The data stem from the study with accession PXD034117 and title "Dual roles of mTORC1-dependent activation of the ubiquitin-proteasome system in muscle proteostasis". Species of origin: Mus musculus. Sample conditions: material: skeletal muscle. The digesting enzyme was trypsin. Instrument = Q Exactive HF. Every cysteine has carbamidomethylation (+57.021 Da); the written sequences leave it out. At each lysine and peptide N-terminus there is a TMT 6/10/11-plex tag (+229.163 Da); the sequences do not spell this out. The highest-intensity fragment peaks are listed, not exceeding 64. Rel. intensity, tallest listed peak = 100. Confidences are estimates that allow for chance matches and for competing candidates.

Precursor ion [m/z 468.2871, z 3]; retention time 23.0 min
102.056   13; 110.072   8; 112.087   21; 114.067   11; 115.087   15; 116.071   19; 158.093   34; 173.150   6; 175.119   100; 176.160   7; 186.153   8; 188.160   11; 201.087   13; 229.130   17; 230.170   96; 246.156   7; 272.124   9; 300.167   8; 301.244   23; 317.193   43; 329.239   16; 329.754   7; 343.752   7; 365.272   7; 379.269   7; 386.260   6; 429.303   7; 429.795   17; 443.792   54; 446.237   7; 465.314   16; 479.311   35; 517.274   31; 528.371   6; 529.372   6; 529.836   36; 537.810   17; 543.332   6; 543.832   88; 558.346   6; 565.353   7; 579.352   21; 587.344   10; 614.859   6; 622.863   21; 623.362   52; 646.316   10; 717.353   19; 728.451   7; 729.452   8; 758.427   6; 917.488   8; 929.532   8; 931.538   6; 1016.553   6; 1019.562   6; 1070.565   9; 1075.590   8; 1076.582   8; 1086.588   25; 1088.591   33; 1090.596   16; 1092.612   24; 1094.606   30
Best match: VKAEAEAAR, 99%
Mods: only the fixed ones | Formula: C55[13C]8H109N15[15N]2O18 | Theoretical neutral mass: 1401.8346 Da | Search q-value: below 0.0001 | Source protein: Plectin (Plec, Q9QXS1) | Neutral mass: 1401.839 Da | Stretches of unproven order: none
Explained peaks: Imm-E = 102.056; Imm-R-17 = 112.087; y1-17 = 158.093; y1 = 175.119; internal-AE = 201.087; y2-17 = 229.130; intact tag = 230.170; y2 = 246.156; internal-AEA = 272.124; y3-17 = 300.167; a1 = 301.244; y3 = 317.193; b1 = 329.239; b2^2+ = 343.752; b3^2+ = 379.269; internal-KA = 429.303; b4^2+ = 443.792; y4 = 446.237; b5^2+ = 479.311; y5 = 517.274; y8^2+ = 537.810; b6^2+ = 543.832; internal-KAE = 558.346; b7^2+ = 579.352; y6 = 646.316; y7 = 717.353